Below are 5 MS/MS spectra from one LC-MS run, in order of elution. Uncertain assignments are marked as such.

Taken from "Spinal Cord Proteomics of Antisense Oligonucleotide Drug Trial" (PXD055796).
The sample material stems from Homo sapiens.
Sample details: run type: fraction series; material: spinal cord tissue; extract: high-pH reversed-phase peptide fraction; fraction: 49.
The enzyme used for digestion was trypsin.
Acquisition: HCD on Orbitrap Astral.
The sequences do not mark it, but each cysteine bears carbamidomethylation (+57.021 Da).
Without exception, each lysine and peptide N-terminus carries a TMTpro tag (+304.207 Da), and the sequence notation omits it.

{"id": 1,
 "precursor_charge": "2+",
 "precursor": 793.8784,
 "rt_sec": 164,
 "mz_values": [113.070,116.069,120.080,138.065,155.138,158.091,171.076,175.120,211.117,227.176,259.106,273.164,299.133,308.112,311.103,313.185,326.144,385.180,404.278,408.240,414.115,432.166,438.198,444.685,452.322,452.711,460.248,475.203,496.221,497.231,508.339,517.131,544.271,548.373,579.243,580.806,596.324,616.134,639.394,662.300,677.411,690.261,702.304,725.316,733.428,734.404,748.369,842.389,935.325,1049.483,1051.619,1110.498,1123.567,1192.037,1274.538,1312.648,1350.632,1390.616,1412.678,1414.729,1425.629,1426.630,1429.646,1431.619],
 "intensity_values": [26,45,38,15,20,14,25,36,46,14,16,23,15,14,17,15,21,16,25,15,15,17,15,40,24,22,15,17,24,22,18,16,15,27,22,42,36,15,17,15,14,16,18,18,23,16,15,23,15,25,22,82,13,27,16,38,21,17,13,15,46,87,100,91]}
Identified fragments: 175.12 [y1 +R], 725.32 [y5], 1110.50 [y9], 734.40 [b5], 158.09 [y1-NH3], 579.24 [y4-NH3], 120.08 [imm. F]
Ranked matches:
1) GDSGIQECFNR (about even, 50%)
2) anything else (about even, 50%)
Measured neutral mass: 1585.742 Da

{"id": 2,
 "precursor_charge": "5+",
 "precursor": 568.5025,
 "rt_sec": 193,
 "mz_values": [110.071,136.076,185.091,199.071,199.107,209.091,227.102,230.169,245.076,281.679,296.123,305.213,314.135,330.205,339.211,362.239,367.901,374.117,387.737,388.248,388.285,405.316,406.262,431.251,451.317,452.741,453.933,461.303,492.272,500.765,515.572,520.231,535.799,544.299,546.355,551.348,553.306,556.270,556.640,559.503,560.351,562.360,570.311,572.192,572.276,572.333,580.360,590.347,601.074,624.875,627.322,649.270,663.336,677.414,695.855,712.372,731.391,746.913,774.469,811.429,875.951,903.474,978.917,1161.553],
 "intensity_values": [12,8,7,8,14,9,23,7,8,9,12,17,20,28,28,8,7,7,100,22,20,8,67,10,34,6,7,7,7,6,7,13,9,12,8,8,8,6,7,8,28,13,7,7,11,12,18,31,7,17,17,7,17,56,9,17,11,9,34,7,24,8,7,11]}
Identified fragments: 451.32 [y1 +K], 580.36 [y2 +E], 677.41 [y3 +P], 339.21 [y3²⁺], 774.47 [y4 +P], 387.74 [y4²⁺], 431.25 [y5²⁺ +S], 544.30 [y7²⁺ +PE], 406.26 [b1 +T], 590.35 [b3 +PS], 560.35 [b5²⁺ +PK], 624.88 [b6²⁺ +E], 746.91 [b8²⁺ +ED], 811.43 [b9²⁺ +E], 875.95 [b10²⁺ +E], 281.68 [y2-H2O²⁺], 330.21 [y3-H2O²⁺], 572.33 [b3-H2O], 551.35 [b5-H2O²⁺], 185.09 [internal PS], 199.11 [internal EP-CO], 209.09 [internal EP-H2O], 227.10 [internal EP], 245.08 [internal ED], 296.12 [internal PES-H2O], 314.14 [internal PES], 374.12 [internal EED], 903.47 [internal PKEED], 305.21 [tag ion]
Ranked matches:
1) TPSPKEEDEEPESPPEK selected as M+1 (almost certain, 99%)
Share of listed intensity explained: 66%; Protein's organism: Homo sapiens; Measured neutral mass: 2837.476 Da (M+1 peak)

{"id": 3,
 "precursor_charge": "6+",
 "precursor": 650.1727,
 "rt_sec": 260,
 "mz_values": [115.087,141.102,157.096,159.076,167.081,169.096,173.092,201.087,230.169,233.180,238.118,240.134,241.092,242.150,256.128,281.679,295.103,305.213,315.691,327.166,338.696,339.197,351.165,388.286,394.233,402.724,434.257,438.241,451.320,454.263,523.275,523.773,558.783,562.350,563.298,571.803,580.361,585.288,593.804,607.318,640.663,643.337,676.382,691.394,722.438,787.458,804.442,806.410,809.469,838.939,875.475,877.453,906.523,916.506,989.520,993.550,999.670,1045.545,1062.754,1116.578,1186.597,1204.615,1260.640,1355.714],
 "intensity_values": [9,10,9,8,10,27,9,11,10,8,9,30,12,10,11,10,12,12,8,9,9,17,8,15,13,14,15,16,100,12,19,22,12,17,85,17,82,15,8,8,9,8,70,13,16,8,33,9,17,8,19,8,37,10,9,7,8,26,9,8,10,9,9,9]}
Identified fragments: 451.32 [y1 +K], 580.36 [y2 +E], 722.44 [y4 +AA], 809.47 [y5 +S], 906.52 [y6 +P], 993.55 [y7 +S], 434.26 [b1 +E], 563.30 [b2 +E], 676.38 [b3 +L], 804.44 [b4 +Q], 875.48 [b5 +A], 989.52 [b6 +N], 1204.62 [b9 +GSA], 562.35 [y2-H2O], 281.68 [y2-H2O²⁺], 1186.60 [b9-H2O], 1116.58 [b16-NH3²⁺], 141.10 [internal AP-CO], 159.08 [internal SA], 169.10 [internal AP], 173.09 [internal AE-CO], 201.09 [internal AE], 238.12 [internal SAP-H2O], 240.13 [internal APA], 242.15 [internal LQ], 256.13 [internal SAP], 327.17 [internal SAPA], 691.39 [internal KEE], 787.46 [internal PAADK], 916.51 [internal PAADKE], 305.21 [tag ion]
Ranked matches:
1) EELQANGSAPAADKEEPAAAGSGAASPSAAEK selected as M+1 (highly likely, 90%)
Share of listed intensity explained: 65%; Protein's organism: Homo sapiens; Measured neutral mass: 3894.993 Da (M+1 peak)

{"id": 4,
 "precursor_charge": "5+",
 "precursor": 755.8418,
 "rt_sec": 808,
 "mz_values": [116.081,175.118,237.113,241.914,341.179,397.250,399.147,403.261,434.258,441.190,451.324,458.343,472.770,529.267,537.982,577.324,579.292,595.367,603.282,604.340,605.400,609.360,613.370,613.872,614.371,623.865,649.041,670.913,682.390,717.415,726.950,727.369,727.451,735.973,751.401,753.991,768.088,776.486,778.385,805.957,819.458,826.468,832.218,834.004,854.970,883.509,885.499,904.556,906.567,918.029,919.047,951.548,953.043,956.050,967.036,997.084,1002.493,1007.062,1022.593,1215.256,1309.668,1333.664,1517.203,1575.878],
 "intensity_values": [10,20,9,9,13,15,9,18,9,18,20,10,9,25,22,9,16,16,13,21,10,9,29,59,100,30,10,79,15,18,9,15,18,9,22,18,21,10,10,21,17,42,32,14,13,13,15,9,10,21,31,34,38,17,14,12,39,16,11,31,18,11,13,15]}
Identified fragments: 175.12 [y1 +R], 403.26 [y4²⁺ +PTK], 906.57 [y5 +T], 918.03 [y14²⁺], 613.87 [b6²⁺], 726.95 [b8²⁺ +IL], 776.49 [b9²⁺ +V], 609.36 [y8-H2O²⁺], 953.04 [y15-NH3²⁺], 614.37 [b6²⁺ isotope], 727.45 [b8²⁺ isotope]
Ranked matches:
1) KFGGIDILVNNASAISLTNTLDTPTKR selected as M+3 (highly likely, 85%)
2) anything else (less likely, 15%)
Share of listed intensity explained: 24%; Protein's organism: Homo sapiens; Measured neutral mass: 3774.173 Da (M+3 peak)

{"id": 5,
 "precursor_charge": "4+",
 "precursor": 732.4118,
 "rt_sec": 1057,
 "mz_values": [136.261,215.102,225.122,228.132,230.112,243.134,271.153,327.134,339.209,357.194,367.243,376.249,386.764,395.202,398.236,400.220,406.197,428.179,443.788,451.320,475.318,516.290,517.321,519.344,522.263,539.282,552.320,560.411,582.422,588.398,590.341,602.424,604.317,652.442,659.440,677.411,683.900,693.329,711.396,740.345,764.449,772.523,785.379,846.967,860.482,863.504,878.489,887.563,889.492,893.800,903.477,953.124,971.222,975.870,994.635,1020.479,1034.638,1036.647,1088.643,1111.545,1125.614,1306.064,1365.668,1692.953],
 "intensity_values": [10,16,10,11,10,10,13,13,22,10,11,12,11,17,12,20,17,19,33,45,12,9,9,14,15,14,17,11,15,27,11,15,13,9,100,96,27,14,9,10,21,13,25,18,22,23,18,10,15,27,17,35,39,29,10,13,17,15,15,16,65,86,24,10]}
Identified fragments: 451.32 [y1 +K], 677.41 [y3 +PE], 339.21 [y3²⁺], 764.45 [y4 +S], 878.49 [y5 +N], 903.48 [y12²⁺], 475.32 [b2 +LG], 588.40 [b3 +L], 659.44 [b4 +A], 772.52 [b5 +L], 1692.95 [b12], 860.48 [y5-H2O], 560.41 [a3], 406.20 [internal YEI], 428.18 [internal NSPE]
Ranked matches:
1) LGLALNFSVFYYEILNSPEK selected as M+1 (almost certain, 99%)
Share of listed intensity explained: 33%; Measured neutral mass: 2925.618 Da (M+1 peak)